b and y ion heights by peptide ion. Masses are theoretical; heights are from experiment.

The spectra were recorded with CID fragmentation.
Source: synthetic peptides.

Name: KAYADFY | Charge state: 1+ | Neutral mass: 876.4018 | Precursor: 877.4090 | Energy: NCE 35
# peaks
329.150 = 0.03 y(2)
363.203 = 0.07 b(3)
434.240 = 0.18 b(4)
444.177 = 0.03 y(3)
515.214 = 0.05 y(4)
549.267 = 0.63 b(5)
678.277 = 0.28 y(5)
696.335 = 1.00 b(6)
749.314 = 0.07 y(6)

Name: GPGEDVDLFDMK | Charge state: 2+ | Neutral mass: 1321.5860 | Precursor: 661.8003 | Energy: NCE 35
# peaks
212.103 = 0.04 b(3)
278.153 = 0.51 y(2)
341.146 = 0.24 b(4)
393.180 = 0.29 y(3)
456.173 = 0.23 b(5)
540.249 = 0.38 y(4)
555.241 = 0.22 b(6)
556.252 = 0.09 y(9)²⁺
584.763 = 0.03 y(10)²⁺
633.290 = 0.60 y(11)²⁺
653.333 = 0.75 y(5)
670.268 = 0.07 b(7)
768.360 = 0.82 y(6)
783.352 = 0.14 b(8)
867.428 = 0.63 y(7)
930.420 = 0.15 b(9)
982.455 = 1.00 y(8)
1045.447 = 0.69 b(10)
1111.498 = 0.13 y(9)
1168.519 = 0.39 y(10)
1176.488 = 0.08 b(11)

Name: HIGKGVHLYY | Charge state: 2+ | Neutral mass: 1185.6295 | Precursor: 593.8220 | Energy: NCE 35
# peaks
182.081 = 0.05 y(1)
251.150 = 0.24 b(2)
345.145 = 0.11 y(2)
365.211 = 0.01 b(7)²⁺
421.753 = 0.20 b(8)²⁺
436.267 = 0.03 b(4)
440.240 = 0.03 y(7)²⁺
458.229 = 0.04 y(3)
503.285 = 1.00 b(9)²⁺
525.293 = 0.05 y(9)²⁺
729.415 = 0.10 b(7)
751.377 = 0.04 y(6)
842.500 = 0.17 b(8)
936.494 = 0.40 y(8)
1005.563 = 0.05 b(9)
1049.578 = 0.05 y(9)

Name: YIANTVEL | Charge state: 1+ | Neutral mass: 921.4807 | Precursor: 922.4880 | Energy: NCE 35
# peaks
277.155 = 0.04 b(2)
348.192 = 0.03 b(3)
360.213 = 0.03 y(3)
461.261 = 0.05 y(4)
462.235 = 0.12 b(4)
563.282 = 0.26 b(5)
575.304 = 0.11 y(5)
646.341 = 0.30 y(6)
662.351 = 1.00 b(6)
759.425 = 0.01 y(7)
791.393 = 0.65 b(7)

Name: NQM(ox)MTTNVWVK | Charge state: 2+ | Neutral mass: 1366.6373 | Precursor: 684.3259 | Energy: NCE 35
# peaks
243.109 = 0.23 b(2)
246.181 = 0.12 y(2)
373.713 = 0.06 y(6)²⁺
390.144 = 0.22 b(3)
424.237 = 0.02 y(7)²⁺
432.261 = 0.56 y(3)
489.758 = 0.01 y(8)²⁺
521.185 = 0.14 b(4)
531.329 = 0.18 y(4)
563.275 = 0.10 y(9)²⁺
622.232 = 0.32 b(5)
627.305 = 0.38 y(10)²⁺
645.372 = 0.26 y(5)
723.280 = 0.04 b(6)
746.420 = 0.36 y(6)
837.323 = 0.07 b(7)
847.467 = 0.56 y(7)
936.391 = 0.34 b(8)
978.508 = 0.62 y(8)
1122.471 = 0.13 b(9)
1125.543 = 1.00 y(9)
1221.539 = 0.25 b(10)

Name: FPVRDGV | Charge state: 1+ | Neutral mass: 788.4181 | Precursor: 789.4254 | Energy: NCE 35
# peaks
245.128 = 0.06 b(2)
344.197 = 0.15 b(3)
446.236 = 0.43 y(4)
500.298 = 0.69 b(4)
545.304 = 0.20 y(5)
615.325 = 1.00 b(5)
642.357 = 0.17 y(6)
672.346 = 0.76 b(6)

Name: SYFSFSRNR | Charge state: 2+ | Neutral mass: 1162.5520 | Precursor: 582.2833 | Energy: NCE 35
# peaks
175.119 = 0.20 y(1)
251.103 = 0.77 b(2)
289.162 = 0.27 y(2)
340.185 = 0.17 y(5)²⁺
383.701 = 0.27 y(6)²⁺
398.171 = 0.23 b(3)
445.263 = 0.03 y(3)
457.236 = 1.00 y(7)²⁺
485.203 = 0.13 b(4)
532.295 = 0.20 y(4)
538.767 = 0.33 y(8)²⁺
679.363 = 0.17 y(5)
719.304 = 0.03 b(6)
766.395 = 0.27 y(6)
875.405 = 0.30 b(7)
913.464 = 0.13 y(7)
989.448 = 0.53 b(8)

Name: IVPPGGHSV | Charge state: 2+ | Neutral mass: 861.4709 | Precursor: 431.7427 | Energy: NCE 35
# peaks
213.160 = 0.12 b(2)
325.666 = 1.00 y(7)²⁺
553.273 = 0.01 y(6)
650.326 = 0.32 y(7)

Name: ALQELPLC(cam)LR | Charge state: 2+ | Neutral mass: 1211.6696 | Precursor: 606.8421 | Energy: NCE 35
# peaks
288.203 = 0.02 y(2)
313.187 = 0.04 b(3)
329.689 = 0.03 y(5)²⁺
442.230 = 0.09 b(4)
448.234 = 0.04 y(3)
514.781 = 0.31 y(8)²⁺
555.314 = 0.52 b(5)
561.318 = 0.02 y(4)
571.324 = 0.01 y(9)²⁺
658.370 = 1.00 y(5)
765.451 = 0.02 b(7)
771.455 = 0.15 y(6)
900.497 = 0.17 y(7)
925.481 = 0.02 b(8)
1028.556 = 0.02 y(8)
1038.565 = 0.02 b(9)

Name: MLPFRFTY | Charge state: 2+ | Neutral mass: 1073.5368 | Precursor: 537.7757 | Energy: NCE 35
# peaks
182.081 = 0.03 y(1)
245.132 = 0.10 b(2)
415.713 = 1.00 y(6)²⁺
447.239 = 0.06 b(7)²⁺
472.255 = 0.01 y(7)²⁺
830.420 = 0.38 y(6)
893.470 = 0.05 b(7)

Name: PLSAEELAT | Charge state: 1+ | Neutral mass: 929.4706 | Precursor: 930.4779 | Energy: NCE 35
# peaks
298.176 = 0.02 b(3)
369.213 = 0.02 b(4)
498.256 = 0.09 b(5)
627.298 = 0.19 b(6)
720.341 = 0.01 y(7)
740.383 = 0.47 b(7)
811.420 = 1.00 b(8)

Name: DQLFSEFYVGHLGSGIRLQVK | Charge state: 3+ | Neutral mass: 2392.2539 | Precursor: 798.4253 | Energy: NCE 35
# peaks
244.093 = 0.07 b(2)
357.177 = 0.09 b(3)
479.296 = 0.02 y(9)²⁺
487.324 = 0.02 y(4)
504.245 = 0.02 b(4)
535.838 = 0.02 y(10)²⁺
591.277 = 0.01 b(5)
604.367 = 0.03 y(11)²⁺
632.878 = 0.12 y(12)²⁺
643.425 = 0.01 y(5)
682.412 = 0.10 y(13)²⁺
718.846 = 0.02 b(12)²⁺
720.320 = 0.02 b(6)
747.357 = 0.01 b(13)²⁺
756.509 = 0.02 y(6)
763.944 = 0.12 y(14)²⁺
837.478 = 0.27 y(15)²⁺
867.388 = 0.02 b(7)
900.562 = 0.02 y(8)
901.999 = 0.18 y(16)²⁺
945.515 = 0.82 y(17)²⁺
953.976 = 0.01 b(17)²⁺
957.584 = 0.02 y(9)
1010.518 = 0.08 b(18)²⁺
1019.049 = 1.00 y(18)²⁺
1030.452 = 0.01 b(8)
1075.591 = 0.70 y(19)²⁺
1124.081 = 0.03 b(20)²⁺
1129.520 = 0.02 b(9)